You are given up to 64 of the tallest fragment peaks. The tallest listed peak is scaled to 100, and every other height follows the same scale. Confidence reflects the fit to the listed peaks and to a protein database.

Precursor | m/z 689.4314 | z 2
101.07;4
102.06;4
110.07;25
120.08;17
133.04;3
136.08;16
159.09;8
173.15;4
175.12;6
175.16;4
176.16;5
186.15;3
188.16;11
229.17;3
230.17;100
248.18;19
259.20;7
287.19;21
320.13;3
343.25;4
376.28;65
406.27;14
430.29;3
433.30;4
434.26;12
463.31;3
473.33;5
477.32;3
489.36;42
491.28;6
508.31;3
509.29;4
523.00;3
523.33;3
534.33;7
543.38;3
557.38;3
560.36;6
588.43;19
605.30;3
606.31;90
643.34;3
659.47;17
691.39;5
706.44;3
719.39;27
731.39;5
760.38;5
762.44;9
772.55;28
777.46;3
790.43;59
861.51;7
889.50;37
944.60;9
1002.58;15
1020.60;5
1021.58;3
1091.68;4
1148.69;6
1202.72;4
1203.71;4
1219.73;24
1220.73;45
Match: [TMT6plex]-GFGDLAVLK[TMT6plex] - almost certain, 99%
Elemental formula: C59[13C]8H110N12[15N]2O16; Mass error: +3.6 ppm; Explained intensity: 69%; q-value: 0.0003; Measured neutral mass: 1376.848 Da; Residues the ladder does not order: none
Peaks accounted for: 120.08 (imm F), 230.17 (tag ion), 259.20 (a1), 287.19 (b1), 320.13 (FGD internal), 376.28 (y1), 406.27 (a2), 434.26 (b2), 489.36 (y2), 491.28 (b3), 588.43 (y3), 606.31 (b4), 659.47 (y4), 691.39 (a5), 719.39 (b5), 762.44 (a6), 772.55 (y5), 790.43 (b6), 861.51 (a7), 889.50 (b7), 944.60 (y7), 1002.58 (b8), 1091.68 (y8)

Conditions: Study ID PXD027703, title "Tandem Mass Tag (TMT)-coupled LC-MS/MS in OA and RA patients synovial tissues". The sample was sourced from Homo sapiens. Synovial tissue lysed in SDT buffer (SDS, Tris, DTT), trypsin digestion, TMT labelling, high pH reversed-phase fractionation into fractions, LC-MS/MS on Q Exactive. Sample conditions: run type: fraction series; material: synovial tissue; mixed groups: rheumatoid arthritis pools and osteoarthritis pools; extract: high pH reversed-phase peptide fraction. For digestion, trypsin was used. Run on Q Exactive, fragmented with HCD.